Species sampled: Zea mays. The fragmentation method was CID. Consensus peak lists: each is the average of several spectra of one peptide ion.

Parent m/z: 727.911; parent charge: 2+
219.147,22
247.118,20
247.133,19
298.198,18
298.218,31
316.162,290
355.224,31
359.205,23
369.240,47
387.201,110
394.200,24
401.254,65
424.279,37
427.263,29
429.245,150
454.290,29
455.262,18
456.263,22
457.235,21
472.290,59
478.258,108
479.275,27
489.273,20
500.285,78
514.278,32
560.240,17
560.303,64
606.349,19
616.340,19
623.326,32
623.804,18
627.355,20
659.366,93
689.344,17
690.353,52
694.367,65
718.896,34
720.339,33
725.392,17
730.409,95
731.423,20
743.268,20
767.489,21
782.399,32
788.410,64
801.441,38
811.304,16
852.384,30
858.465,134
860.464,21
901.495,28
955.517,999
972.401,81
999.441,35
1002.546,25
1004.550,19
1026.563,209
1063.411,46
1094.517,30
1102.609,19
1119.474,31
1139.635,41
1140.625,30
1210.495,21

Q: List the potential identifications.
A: AMLLAPGAAVAAVGSR, probability 99%

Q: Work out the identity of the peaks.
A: 955.52 (y11+), 316.16 (b3+), 1026.56 (y12+), 429.25 (b4+), 858.47 (y10+), 478.26 (y11++), 730.41 (y8+), 659.37 (y7+), 500.29 (b5+), 401.25 (a4+), 560.30 (y6+), 472.29 (a5+), 1139.64 (y13+), 801.44 (y9+), 718.90 (precursor-H2O++), 1140.63 (y13+ M+1), 489.27 (y5+), 731.42 (y8+ M+1), 725.39 (b8+)

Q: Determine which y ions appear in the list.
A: y5, y6, y7, y8, y9, y10, y11, y12 and y13.

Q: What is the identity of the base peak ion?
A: m/z 955.517, ion y11+, the last 11 residues (PGAAVAAVGSR), charge 1+.

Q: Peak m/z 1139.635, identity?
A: At m/z 1139.635: y13+, corresponding to the last 13 residues (LAPGAAVAAVGSR), charge 1+.

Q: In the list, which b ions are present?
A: b3, b4, b5 and b8.